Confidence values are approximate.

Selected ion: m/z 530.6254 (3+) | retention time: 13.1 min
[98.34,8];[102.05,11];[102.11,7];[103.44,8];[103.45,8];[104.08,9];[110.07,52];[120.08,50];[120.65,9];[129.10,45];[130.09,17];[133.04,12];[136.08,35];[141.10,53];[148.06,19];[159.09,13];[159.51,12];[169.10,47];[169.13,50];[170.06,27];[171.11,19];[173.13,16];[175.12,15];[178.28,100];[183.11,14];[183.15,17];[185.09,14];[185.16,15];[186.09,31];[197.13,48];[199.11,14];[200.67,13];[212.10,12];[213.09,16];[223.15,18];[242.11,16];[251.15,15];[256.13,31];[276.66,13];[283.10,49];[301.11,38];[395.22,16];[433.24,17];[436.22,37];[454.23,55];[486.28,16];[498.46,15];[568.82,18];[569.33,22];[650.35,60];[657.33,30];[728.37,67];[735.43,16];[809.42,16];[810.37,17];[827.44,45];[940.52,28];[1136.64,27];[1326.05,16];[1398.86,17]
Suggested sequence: PASPTPVIVASHTANK
Estimated confidence: 0.99
PTMs: none | Molecular formula: C70H116N20O22
Labelled peaks: y4 433.24, y6 657.33, y7 728.37, y8 827.44, y9 940.52, y11 1136.64, y11^2 568.82, b2 169.10, b3 256.13, b5 454.23, b7 650.35, y1-H2O 129.10, y1-NH3 130.09, y8-H2O 809.42, b5-H2O 436.22, a2 141.10, immonium H 110.07, y11^2+i 569.33

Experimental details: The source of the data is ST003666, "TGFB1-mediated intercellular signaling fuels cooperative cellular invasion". The sample is from Homo sapiens. Recorded for this sample: material: conditioned medium; strain: follower subpopulation. The digestion used trypsin. Precursors were fragmented using HCD; instrument: Thermo Orbitrap Fusion Lumos Tribrid.